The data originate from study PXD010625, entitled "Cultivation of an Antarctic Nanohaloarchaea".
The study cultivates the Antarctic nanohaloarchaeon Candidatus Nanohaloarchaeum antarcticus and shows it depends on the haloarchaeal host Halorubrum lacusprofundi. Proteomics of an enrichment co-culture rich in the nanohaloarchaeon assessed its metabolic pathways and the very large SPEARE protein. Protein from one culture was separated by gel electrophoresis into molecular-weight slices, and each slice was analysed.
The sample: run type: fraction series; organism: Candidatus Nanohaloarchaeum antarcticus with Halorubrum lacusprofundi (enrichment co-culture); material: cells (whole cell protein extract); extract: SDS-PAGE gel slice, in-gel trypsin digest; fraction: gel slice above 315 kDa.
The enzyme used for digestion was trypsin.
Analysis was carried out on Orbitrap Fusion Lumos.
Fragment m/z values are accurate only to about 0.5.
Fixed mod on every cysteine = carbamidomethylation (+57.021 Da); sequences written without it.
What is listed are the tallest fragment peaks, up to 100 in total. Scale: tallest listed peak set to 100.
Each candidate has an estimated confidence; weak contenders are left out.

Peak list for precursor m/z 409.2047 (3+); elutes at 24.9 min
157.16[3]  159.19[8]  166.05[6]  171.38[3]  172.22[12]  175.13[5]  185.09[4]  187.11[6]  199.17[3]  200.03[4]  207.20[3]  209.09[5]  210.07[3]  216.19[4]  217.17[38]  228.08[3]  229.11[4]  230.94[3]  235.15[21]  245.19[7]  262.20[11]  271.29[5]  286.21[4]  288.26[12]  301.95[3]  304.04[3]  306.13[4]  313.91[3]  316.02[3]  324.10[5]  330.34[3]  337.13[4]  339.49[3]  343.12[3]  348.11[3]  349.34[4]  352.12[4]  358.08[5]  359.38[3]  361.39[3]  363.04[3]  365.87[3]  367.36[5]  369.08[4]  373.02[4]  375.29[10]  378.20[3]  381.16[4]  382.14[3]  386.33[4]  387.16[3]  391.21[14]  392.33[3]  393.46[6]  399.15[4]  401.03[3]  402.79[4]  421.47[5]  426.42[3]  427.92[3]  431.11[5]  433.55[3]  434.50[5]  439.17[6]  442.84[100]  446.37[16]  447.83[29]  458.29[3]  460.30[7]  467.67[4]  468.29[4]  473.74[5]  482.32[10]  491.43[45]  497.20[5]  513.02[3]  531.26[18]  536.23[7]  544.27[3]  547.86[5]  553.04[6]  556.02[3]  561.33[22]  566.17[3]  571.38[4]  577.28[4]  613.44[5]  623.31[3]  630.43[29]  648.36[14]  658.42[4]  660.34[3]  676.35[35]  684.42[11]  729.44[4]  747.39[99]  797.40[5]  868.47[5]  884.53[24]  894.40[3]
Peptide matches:
* MLPHADDAISR (very high)
Calculated mass: 1224.5921 Da
Explained intensity: 47%
Backbone bonds with an ion: 9 of 10
Neutral mass: 1224.592 Da
Order not fixed by the main ion series: M1-L2
Annotated peaks: 175.13 [y1], 217.17 [a2], 262.20 [y2], 375.29 [y3], 442.84 [y8^2], 446.37 [y4], 482.32 [y9-18^2], 491.43 [y9^2], 561.33 [y5], 676.35 [y6], 747.39 [y7], 884.53 [y8]